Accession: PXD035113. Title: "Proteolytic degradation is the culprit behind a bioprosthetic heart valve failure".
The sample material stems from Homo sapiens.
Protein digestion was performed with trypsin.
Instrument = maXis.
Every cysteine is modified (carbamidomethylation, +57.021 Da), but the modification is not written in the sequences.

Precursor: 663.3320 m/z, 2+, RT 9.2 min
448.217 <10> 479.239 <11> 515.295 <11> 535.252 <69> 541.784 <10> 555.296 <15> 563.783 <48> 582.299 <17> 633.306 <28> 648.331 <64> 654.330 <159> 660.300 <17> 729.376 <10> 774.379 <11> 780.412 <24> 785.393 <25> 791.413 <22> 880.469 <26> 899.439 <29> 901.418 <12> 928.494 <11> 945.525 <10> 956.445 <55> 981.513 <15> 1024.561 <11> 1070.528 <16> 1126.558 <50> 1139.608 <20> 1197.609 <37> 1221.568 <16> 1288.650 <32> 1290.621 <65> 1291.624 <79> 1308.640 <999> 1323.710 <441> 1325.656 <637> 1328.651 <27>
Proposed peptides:
#1 QAGLGNHLSGSER 99%
Elemental formula: C53H88N20O20 | Precursor error: +0.8 ppm | Bonds covered: 8 of 12 | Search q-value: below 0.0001 | Taxon: Homo sapiens
Identified fragments:
- y4, 448.217
- y5, 535.252
- y11++, 563.783
- y6, 648.331
- prec-H2O++, 654.330
- b8-NH3, 774.379
- y7, 785.393
- b8, 791.413
- y8, 899.439
- y9, 956.445
- y11, 1126.558
- y12, 1197.609
- prec, 1325.656